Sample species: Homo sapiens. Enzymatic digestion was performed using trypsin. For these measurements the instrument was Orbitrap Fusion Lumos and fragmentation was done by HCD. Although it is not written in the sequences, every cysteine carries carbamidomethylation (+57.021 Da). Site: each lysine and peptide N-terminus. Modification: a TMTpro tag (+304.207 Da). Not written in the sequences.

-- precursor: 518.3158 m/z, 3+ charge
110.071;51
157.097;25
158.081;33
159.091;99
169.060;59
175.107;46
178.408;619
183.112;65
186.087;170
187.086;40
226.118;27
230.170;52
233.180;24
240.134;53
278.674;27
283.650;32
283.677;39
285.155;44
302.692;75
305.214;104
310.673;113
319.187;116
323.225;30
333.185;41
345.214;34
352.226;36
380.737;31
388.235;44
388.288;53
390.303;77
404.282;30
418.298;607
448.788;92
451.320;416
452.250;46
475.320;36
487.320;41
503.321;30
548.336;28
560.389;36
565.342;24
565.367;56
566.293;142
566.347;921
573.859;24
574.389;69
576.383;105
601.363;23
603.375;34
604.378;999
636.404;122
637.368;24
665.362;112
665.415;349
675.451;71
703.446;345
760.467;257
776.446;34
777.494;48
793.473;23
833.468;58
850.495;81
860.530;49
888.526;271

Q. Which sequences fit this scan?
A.
  LWVGQVDK (99%)

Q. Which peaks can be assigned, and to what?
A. y1 451.32, y2 566.35, y2 2+ 283.68, y3 665.42, y4 793.47, y5 850.50, b1 418.30, b2 604.38, b3 703.45, b4 760.47, b5 888.53, y2-H2O 548.34, y4-NH3 776.45, y4-H2O 2+ 388.24, y5-NH3 833.47, a1 390.30, a2 576.38, a3 675.45, a5 860.53, int. VG 157.10, int. GQ 186.09, int. VGQ 285.16, imm(W) 159.09, intact tag 305.21

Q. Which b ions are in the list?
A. b1, b2, b3, b4 and b5.

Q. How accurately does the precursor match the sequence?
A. Calculated m/z: 518.3163; error: -0.9 ppm.

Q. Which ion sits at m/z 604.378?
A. m/z 604.378 is labelled b2, which refers to the first 2 residues (LW), charge 1+.